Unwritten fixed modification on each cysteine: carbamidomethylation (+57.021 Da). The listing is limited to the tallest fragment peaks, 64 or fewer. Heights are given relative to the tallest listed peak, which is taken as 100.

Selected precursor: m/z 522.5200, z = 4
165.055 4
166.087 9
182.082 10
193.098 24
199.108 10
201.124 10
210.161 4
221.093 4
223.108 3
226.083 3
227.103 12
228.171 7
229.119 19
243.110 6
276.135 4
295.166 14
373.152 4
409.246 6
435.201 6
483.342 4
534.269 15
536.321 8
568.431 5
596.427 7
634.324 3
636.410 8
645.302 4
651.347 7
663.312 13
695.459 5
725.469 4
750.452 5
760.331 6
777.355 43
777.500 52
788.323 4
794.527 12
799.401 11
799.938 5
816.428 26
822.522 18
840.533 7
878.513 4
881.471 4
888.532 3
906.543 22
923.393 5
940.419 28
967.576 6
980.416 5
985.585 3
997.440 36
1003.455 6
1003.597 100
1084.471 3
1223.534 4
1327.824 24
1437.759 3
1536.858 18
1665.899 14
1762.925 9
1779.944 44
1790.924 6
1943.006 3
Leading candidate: SGYNEVRYDPELKRVVY (confidence 99%)
Mass error: +1.2 ppm; Bonds covered: 9 of 16; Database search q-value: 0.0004; From protein: NADH dehydrogenase [ubiquinone] iron-sulfur protein 3, mitochondrial (nuo-2, Q86NC2); Species: Caenorhabditis elegans; Measured neutral mass: 2086.051 Da; Residues whose order the peaks leave open: S1-G2, V6-D9, L12-K13, R14-V16
Peak assignments:
ion	m/z
y8	1003.60
y6	777.50
y14	1779.94
y7	906.54
y12	1536.86
int(VRYD)	534.27
y13	1665.90
y1	182.08
y14-NH3	1762.93
y4	536.32
int(RYD)	435.20
y14-H2O²⁺	881.47
int(KRVV)	483.34
y7-H2O	888.53
y8-H2O	985.59
y15	1943.01
b9	1084.47

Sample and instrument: Species sampled: Caenorhabditis elegans. Experimental condition: strain: syp-4::ha(ie29); gfp::cosa-1(meIs8); genotype: HA-tagged SYP-4, GFP-tagged COSA-1; material: meiotic nuclei from germline; time: young adult (48 hours after L1); medium: peptone-enriched nematode growth medium with E. coli OP50; treatment: bait: anti-HA antibody (SYP-4::HA); extract: anti-HA immunoprecipitation, in-gel digestion. Proteolytic enzyme: chymotrypsin.